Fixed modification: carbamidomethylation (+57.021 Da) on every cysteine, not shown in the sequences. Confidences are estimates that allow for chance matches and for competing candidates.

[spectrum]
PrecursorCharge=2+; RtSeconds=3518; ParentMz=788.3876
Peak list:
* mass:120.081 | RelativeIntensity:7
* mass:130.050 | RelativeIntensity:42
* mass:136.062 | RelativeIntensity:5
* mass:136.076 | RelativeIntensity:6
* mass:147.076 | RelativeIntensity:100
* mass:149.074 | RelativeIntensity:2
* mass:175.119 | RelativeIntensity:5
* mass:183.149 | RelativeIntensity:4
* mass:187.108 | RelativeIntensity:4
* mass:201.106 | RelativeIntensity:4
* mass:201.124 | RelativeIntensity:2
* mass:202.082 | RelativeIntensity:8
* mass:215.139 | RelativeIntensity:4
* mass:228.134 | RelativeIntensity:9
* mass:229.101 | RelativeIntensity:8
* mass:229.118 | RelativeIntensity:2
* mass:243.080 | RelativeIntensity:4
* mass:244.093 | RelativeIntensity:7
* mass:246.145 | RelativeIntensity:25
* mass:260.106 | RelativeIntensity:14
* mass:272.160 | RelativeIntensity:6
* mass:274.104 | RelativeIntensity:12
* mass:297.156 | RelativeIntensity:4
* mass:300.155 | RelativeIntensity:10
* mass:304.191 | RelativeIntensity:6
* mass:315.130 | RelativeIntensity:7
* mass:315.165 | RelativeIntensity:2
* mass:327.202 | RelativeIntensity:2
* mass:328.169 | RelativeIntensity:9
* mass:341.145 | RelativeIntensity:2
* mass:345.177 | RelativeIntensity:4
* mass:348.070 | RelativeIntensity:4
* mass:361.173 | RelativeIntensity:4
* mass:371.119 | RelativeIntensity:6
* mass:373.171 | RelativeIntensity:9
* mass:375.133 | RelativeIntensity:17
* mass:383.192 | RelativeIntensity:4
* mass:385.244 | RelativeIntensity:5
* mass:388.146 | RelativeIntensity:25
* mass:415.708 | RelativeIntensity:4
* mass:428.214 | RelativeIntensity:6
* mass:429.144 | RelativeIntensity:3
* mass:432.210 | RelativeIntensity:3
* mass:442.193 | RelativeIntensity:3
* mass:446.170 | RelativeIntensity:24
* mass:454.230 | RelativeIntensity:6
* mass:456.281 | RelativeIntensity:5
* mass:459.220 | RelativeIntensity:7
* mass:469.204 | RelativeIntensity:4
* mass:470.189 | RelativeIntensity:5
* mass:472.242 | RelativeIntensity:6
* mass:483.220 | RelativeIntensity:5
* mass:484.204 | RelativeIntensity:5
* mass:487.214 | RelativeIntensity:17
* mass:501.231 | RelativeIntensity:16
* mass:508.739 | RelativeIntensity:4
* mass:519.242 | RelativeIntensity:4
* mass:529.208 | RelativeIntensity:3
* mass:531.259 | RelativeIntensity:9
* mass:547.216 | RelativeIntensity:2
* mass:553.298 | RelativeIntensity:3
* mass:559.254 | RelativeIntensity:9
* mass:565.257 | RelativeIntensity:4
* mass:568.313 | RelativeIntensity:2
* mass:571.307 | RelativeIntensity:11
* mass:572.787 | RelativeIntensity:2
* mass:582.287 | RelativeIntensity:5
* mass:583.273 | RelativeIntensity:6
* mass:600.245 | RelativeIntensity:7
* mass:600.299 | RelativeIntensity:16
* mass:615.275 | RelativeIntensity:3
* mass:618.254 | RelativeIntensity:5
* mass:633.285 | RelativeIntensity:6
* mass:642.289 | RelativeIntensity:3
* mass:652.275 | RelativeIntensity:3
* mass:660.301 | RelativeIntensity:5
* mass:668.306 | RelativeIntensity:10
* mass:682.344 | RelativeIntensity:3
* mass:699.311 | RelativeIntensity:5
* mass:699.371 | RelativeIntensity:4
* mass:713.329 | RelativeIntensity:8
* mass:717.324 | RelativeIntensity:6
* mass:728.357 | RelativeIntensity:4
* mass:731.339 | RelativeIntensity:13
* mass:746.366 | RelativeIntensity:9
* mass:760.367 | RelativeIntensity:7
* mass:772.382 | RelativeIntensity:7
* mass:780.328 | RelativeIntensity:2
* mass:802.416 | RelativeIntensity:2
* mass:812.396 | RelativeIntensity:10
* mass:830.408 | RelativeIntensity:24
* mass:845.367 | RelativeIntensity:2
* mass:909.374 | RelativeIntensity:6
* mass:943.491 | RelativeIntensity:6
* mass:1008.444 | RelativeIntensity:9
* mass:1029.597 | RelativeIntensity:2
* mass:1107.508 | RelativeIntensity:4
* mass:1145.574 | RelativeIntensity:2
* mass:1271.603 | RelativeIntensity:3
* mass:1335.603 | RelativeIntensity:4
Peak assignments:
| m/z | ion |
|---|---|
| 147.076 | y1 +Q |
| 246.145 | y2 +V |
| 361.173 | y3 +D |
| 432.210 | y4 +A |
| 519.242 | y5 +S |
| 633.285 | y6 +N |
| 746.366 | y7 +I |
| 260.106 | b2 +MQ |
| 375.133 | b3 +D |
| 446.170 | b4 +A |
| 559.254 | b5 +I |
| 660.301 | b6 +T |
| 731.339 | b7 +A |
| 830.408 | b8 +V |
| 943.491 | b9 +I |
| 130.050 | y1-17 |
| 228.134 | y2-18 |
| 229.118 | y2-17 |
| 501.231 | y5-18 |
| 615.275 | y6-18 |
| 728.357 | y7-18 |
| 243.080 | b2-17 |
| 429.144 | b4-17 |
| 642.289 | b6-18 |
| 713.329 | b7-18 |
| 812.396 | b8-18 |
| 531.259 | a5 |
| 802.416 | a8 |
| 202.082 | internal-NS |
| 215.139 | internal-IT |
| 244.093 | internal-QD |
| 272.160 | internal-TAV |
| 274.104 | internal-SAD |
| 297.156 | internal-INS-18 |
| 300.155 | internal-DAI |
| 315.130 | internal-QDA |
| 315.165 | internal-INS |
| 327.202 | internal-VIN |
| 373.171 | internal-SADV |
| 385.244 | internal-ITAV |
| 388.146 | internal-NSAD |
| 428.214 | internal-QDAI |
Peptide: MQDAITAVINSADVQ - 99%
Modifications: none
Elemental formula: C65H110N18O25S
Precursor error: -0.2 ppm
Bond coverage: 13 of 14
Source protein: Allophycocyanin beta chain (apcB, Q01952)
Protein's organism: Synechocystis sp.
Observed mass: 1574.761 Da
Order not fixed by the main ion series: M1-Q2

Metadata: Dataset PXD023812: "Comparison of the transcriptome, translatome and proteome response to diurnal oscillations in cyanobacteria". Sample: Synechocystis sp. PCC 6803 substr. GT-I. Conditions of this sample: strain: PCC 6803 substrain GT-I; material: cells; medium: BG-11; setting: turbidostat photobioreactor, artificial day-night light regime, 7% CO2. Cleaved with trypsin. The instrument in this experiment was Q Exactive HF; ions were fragmented by HCD.